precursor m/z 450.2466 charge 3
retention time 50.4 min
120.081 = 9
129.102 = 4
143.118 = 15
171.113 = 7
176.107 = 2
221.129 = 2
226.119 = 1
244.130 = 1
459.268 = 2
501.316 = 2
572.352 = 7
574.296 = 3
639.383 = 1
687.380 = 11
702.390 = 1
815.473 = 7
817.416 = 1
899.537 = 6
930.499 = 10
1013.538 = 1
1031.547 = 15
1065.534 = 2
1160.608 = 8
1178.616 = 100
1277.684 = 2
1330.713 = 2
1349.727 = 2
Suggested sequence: AVFTDKDANVRL, 99%
Molecular formula: C59H97N17O19
Error: +2.4 ppm
Bonds covered: 8 of 11
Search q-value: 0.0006
From protein: Testis-expressed protein 10 (TEX10, Q9NXF1)
Protein positions: 105-116
Order taken from the database: N9-L12
Peaks accounted for:
120.081 = 9 immonium F
129.102 = 4 n/a
143.118 = 15 a2
171.113 = 7 b2
176.107 = 2 n/a
221.129 = 2 n/a
226.119 = 1 n/a
244.130 = 1 DK internal
459.268 = 2 n/a
501.316 = 2 y4
572.352 = 7 y5
574.296 = 3 n/a
639.383 = 1 n/a
687.380 = 11 y6
702.390 = 1 n/a
815.473 = 7 y7
817.416 = 1 n/a
899.537 = 6 n/a
930.499 = 10 y8
1013.538 = 1 y9-H2O
1031.547 = 15 y9
1065.534 = 2 n/a
1160.608 = 8 y10-H2O
1178.616 = 100 y10
1277.684 = 2 y11
1330.713 = 2 n/a
1349.727 = 2 n/a

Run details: Organism of origin: Homo sapiens. Conditions of this sample: run type: fraction series; strain: SK-N-MC expressing HLA-A*02:01; material: cells; health: Ewing sarcoma; treatment: untreated; extract: HLA class I peptides (bb7.2 immunoprecipitation); fraction: 10. The experiment did not involve protease digestion of the sample. Instrument: Orbitrap Fusion.